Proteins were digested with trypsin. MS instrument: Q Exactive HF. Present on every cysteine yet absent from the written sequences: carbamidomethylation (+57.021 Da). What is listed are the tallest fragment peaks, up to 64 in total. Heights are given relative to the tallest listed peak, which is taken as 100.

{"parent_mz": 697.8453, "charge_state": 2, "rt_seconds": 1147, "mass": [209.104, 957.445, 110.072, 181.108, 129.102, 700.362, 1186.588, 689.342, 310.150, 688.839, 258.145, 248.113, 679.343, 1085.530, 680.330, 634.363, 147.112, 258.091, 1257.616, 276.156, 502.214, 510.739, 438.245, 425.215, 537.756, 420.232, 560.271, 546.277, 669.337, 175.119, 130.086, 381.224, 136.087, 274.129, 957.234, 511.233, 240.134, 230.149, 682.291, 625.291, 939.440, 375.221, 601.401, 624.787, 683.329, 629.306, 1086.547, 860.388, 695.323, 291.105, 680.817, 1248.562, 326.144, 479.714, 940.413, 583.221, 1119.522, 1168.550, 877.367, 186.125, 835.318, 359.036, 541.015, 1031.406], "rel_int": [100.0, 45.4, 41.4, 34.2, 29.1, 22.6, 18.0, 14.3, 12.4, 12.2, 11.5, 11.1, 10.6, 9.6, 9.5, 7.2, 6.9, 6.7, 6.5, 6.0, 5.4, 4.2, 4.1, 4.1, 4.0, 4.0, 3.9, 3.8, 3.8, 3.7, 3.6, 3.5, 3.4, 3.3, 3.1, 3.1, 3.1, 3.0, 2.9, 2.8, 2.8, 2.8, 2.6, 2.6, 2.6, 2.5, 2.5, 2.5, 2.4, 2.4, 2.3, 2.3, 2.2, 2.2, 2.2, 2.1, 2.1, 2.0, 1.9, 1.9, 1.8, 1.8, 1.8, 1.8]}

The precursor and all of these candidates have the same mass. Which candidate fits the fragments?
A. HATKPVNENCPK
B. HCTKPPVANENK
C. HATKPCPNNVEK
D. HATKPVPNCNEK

Option C. Counting the matched b and y ions gives 13 for A, 5 for B, 19 for C and 16 for D.

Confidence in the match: 0.99
Assigned peaks: imm. H 110.072, y1-H2O 129.102, y1-NH3 130.086, y1 147.112, a2 181.108, b2 209.104, internal TK 230.149, internal PC 258.091, y2-H2O 258.145, y2 276.156, b3 310.150, internal PNN 326.144, y3 375.221, b4-H2O 420.232, internal PNNV 425.215, b4 438.245, b9++ 510.739, b10++ 560.271, b11++ 624.787, b11++ iso1 625.291, y11++ 629.306, internal PCPNNV 682.291, y6-NH3 683.329, precursor-H2O++ 688.839, precursor-NH3++ 689.342, b6 695.323, y6 700.362, y7 860.388, y8-H2O 939.440, y8-NH3 940.413, y8 957.445, y9 1085.530, b10 1119.522, y10 1186.588, b11 1248.562, y11 1257.616